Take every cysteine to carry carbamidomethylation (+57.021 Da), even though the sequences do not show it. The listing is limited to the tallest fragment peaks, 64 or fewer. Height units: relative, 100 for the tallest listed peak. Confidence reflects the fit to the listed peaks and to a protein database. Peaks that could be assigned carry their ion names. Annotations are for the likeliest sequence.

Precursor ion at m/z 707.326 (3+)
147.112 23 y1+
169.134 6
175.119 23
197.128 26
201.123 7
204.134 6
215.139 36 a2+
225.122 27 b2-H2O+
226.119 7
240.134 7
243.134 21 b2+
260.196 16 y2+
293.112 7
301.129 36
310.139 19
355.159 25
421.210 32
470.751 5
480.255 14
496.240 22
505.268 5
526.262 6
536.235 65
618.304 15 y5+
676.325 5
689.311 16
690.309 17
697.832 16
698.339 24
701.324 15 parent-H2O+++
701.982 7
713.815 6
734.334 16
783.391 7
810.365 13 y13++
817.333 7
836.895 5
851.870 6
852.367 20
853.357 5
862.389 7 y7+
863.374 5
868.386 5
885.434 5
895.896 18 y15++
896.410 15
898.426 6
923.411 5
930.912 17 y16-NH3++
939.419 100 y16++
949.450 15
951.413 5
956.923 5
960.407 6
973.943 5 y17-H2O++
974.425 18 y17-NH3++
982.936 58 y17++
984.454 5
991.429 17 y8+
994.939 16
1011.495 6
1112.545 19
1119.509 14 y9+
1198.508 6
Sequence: [+42.0106]-LSSGNEENKKEEDNDEIK (99%)
Formula: C85H138N24O39
Intensity explained: 41%
Backbone bonds with an ion: 10 of 17
Organism: Homo sapiens
Measured neutral mass: 2118.956 Da
Order not fixed by the main ion series: G4-N5, E6-K9, E12-D13, N14-E16

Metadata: Organism of origin: Homo sapiens. Recorded for this sample: material: cultured cells; medium: RPMI 1640 with 10% fetal calf serum. Peptides were produced with trypsin as the protease. Ions fragmented via HCD.